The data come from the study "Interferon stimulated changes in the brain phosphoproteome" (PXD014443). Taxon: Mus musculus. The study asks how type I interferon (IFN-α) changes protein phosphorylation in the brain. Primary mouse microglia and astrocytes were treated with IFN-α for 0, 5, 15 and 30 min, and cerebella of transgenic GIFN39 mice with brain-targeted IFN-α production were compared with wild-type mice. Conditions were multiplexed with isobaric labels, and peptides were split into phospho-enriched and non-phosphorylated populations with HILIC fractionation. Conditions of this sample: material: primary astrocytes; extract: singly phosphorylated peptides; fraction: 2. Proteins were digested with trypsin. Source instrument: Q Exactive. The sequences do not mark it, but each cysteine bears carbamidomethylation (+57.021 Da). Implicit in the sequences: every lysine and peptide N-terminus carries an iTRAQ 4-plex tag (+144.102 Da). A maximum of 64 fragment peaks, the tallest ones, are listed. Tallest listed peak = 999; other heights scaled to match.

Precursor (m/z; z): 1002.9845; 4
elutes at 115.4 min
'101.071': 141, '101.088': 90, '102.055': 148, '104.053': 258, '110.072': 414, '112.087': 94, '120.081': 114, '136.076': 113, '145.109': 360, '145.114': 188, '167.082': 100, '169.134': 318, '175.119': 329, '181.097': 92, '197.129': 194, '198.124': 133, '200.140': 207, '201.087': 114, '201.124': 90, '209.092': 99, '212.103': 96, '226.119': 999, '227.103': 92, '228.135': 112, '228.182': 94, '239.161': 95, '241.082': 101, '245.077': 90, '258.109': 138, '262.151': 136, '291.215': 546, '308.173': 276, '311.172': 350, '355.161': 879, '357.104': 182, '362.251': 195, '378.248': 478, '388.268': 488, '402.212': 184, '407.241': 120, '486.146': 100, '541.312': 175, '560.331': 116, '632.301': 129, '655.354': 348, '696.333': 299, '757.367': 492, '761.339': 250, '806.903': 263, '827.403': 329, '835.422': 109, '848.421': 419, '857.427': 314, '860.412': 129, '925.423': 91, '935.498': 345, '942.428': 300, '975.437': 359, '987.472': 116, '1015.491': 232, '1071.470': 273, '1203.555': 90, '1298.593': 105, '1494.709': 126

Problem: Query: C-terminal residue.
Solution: K = lysine.

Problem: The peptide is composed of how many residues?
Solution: The peptide has 32 residues.

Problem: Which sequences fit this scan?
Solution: YVSSDGTEKEEVTMQGMPQEPVNIEDGDNYSK
Assignment confidence: high

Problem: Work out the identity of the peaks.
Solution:
immonium Q: 101.07
immonium E: 102.06
immonium M: 104.05
immonium Y: 136.08
tag ion: 145.11
y3-H2O²⁺: 262.15
y1: 291.22
b1: 308.17
internal PVN: 311.17
internal PQE: 355.16
y2: 378.25
b2: 407.24
y3: 541.31
y4: 655.35
b5: 696.33
b11²⁺: 757.37
b12²⁺: 806.90
y6: 827.40
b13-H2O²⁺: 848.42
b13²⁺: 857.43
y7: 942.43
b16²⁺: 1015.49
y8: 1071.47
y10: 1298.59
y12: 1494.71